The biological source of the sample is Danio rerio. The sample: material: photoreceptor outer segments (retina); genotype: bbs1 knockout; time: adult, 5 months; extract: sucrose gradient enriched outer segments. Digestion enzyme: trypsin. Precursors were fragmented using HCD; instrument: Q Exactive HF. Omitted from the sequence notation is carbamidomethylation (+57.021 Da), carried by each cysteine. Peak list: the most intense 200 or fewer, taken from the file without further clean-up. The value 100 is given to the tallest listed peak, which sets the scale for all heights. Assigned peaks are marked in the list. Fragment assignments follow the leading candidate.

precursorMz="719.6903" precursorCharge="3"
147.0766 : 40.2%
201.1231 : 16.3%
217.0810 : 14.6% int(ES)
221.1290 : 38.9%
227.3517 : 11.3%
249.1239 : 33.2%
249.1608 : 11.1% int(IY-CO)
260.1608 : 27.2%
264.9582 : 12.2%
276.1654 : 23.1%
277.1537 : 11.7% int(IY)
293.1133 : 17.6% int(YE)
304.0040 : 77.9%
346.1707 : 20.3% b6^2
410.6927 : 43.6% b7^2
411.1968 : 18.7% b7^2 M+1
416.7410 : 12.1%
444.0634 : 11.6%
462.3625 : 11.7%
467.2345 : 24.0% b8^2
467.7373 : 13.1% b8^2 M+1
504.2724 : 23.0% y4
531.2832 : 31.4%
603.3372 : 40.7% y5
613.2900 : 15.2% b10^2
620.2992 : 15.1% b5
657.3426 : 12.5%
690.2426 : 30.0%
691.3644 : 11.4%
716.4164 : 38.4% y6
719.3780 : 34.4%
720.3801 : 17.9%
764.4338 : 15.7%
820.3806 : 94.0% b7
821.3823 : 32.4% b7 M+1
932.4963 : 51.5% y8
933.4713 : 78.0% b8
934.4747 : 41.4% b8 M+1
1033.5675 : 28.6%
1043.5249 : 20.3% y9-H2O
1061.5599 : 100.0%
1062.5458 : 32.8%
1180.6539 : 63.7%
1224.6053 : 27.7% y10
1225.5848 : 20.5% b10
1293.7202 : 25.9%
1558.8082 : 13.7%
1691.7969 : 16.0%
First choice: HHMTIAEIYESELVDIEK, probability 90%
Mods: none
Elemental formula: C95H149N23O32S
Share of listed intensity explained: 47%
Cleavages seen: 8 of 17
Taxon: Danio rerio
Precursor neutral mass: 2156.049 Da